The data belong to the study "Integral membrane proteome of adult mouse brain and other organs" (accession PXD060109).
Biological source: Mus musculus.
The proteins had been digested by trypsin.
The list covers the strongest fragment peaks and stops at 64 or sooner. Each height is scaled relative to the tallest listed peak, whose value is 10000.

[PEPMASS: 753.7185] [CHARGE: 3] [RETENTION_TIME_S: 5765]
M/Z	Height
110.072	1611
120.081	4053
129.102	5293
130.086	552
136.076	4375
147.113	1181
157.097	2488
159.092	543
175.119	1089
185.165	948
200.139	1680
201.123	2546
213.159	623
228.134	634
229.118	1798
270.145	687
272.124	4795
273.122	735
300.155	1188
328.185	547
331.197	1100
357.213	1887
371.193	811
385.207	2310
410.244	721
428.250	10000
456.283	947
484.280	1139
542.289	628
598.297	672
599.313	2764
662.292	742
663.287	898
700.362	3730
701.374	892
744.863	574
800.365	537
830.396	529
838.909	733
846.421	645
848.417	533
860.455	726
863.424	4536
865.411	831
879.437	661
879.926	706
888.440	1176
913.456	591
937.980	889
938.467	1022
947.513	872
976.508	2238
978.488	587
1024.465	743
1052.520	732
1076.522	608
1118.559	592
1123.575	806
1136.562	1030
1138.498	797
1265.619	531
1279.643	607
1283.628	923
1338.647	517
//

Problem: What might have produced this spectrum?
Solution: GVDIVVGGHSNTFLYTGNPPSK [high]

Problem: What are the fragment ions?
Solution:
  147.11 y1
  331.20 y3
  428.25 y4
  542.29 y5
  599.31 y6
  700.36 y7
  863.42 y8
  976.51 y9
  1123.58 y10
  838.91 y16^2
  888.44 y17^2
  937.98 y18^2
  157.10 b2
  272.12 b3
  385.21 b4
  484.28 b5
  1136.56 b12
  1283.63 b13
  130.09 y1-NH3
  410.24 y4-H2O
  830.40 y16-NH3^2
  879.44 y17-H2O^2
  879.93 y17-NH3^2
  1118.56 b12-H2O
  1265.62 b13-H2O
  129.10 a2
  357.21 a4
  456.28 a5
  185.17 int IV-CO
  201.12 int DI-CO
  213.16 int IV
  229.12 int DI
  328.19 int VDI
  110.07 imm(H)
  120.08 imm(F)
  136.08 imm(Y)

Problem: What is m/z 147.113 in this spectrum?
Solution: Identity of m/z 147.113: y1 - the last residue (K), charge 1+.

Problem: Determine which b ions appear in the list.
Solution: b2, b3, b4, b5, b12 and b13.

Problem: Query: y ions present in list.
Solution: y1, y3, y4, y5, y6, y7, y8, y9, y10, y16, y17 and y18.

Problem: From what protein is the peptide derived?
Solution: 5'-nucleotidase (Nt5e, Q61503), residues 237 to 258; it is shared, with other genes numbering 1.